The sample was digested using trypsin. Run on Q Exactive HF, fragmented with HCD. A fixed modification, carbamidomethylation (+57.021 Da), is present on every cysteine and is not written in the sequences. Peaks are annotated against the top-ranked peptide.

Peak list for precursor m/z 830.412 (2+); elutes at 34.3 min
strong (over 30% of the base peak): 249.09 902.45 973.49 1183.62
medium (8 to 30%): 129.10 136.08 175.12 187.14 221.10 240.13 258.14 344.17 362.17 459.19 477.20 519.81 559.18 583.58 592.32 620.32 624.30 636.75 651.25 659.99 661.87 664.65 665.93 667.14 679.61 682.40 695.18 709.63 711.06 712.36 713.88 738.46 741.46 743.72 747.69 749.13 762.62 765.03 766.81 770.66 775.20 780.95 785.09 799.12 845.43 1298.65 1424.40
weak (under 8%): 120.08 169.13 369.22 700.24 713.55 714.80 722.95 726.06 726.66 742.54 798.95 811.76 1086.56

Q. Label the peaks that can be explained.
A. 175.12 [y1 +R] | 620.32 [y5] | 845.43 [y7 +PQ] | 902.45 [y8 +G] | 973.49 [y9 +A] | 1183.62 [y11 +PL] | 592.32 [y11^2] | 1298.65 [y12 +D] | 249.09 [b2 +M(+15.99)T] | 362.17 [b3 +I] | 477.20 [b4 +D] | 344.17 [b3-18] | 459.19 [b4-18] | 221.10 [a2] | 136.08 [imm Y]

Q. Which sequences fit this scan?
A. M(+15.99)TIDPLAGPQPYQGR
Posterior probability: 0.99

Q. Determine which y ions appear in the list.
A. y1, y5, y7, y8, y9, y11 and y12.